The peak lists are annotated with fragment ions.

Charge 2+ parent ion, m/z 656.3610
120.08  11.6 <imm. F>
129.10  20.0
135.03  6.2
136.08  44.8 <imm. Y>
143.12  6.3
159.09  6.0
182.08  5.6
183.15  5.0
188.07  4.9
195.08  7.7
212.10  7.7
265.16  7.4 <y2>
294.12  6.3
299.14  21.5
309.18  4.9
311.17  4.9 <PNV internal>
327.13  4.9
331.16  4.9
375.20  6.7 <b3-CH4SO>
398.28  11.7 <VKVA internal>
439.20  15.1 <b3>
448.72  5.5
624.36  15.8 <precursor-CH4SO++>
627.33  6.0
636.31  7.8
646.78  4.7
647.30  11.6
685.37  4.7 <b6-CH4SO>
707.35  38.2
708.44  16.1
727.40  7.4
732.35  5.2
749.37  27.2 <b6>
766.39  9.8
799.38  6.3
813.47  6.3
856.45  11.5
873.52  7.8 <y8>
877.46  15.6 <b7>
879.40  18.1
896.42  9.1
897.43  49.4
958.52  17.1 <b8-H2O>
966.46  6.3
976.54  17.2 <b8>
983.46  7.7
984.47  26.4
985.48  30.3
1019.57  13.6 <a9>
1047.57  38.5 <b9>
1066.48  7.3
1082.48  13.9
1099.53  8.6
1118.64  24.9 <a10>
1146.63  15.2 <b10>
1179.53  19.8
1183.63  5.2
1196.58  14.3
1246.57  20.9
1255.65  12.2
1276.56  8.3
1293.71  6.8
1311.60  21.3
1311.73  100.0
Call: KYM[+15.9949]PNVKVAVF
Assignment confidence: 99%
Monoisotopic mass: 1310.7057 Da | Explained intensity: 32% | Backbone bonds with an ion: 6 of 10 | Protein's organism: Homo sapiens | Observed mass: 1310.707 Da
Apparently also in the isolation window: YYSPYGQREF, 2+, precursor 655.30. Ions: 327.13 is b2 | 636.31 is y5 | 799.38 is y6 | 896.42 is y7 | 983.46 is y8

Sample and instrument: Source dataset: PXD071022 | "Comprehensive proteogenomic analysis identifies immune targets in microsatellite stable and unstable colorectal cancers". Organism: Homo sapiens. The sample: material: primary tumor tissue (colon); clinical group: colorectal adenocarcinoma; extract: HLA class I peptides (W6/32 immunoprecipitation). Take into account that no protease digestion was applied to these peptides. These spectra were measured on Orbitrap Ascend.